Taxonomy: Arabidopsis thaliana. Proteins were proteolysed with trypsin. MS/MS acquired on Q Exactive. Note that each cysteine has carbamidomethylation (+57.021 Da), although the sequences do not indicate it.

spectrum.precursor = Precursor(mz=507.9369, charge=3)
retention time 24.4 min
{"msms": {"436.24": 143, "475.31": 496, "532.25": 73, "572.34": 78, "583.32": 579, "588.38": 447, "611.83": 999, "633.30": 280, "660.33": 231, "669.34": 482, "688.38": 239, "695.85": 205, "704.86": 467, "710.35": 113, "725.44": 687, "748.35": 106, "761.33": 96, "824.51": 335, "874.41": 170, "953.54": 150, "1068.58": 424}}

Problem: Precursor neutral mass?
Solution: (m/z − 1.00728) × 3 = 1520.789 Da.

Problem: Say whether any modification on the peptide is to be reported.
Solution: No.

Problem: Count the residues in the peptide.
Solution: 15 residues in total.

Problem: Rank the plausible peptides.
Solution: IADGPDEVHLGTIGK
ID confidence: 0.99

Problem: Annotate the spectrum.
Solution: y11++ (583.32); y6 (588.38); y12++ (611.83); y13-H2O++ (660.33); y13++ (669.34); y14-H2O++ (695.85); y14++ (704.86); y7 (725.44); y8 (824.51); y9 (953.54); y10 (1068.58)

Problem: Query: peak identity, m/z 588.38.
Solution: The m/z 588.38 peak is y6, meaning the last 6 residues (LGTIGK), charge 1+.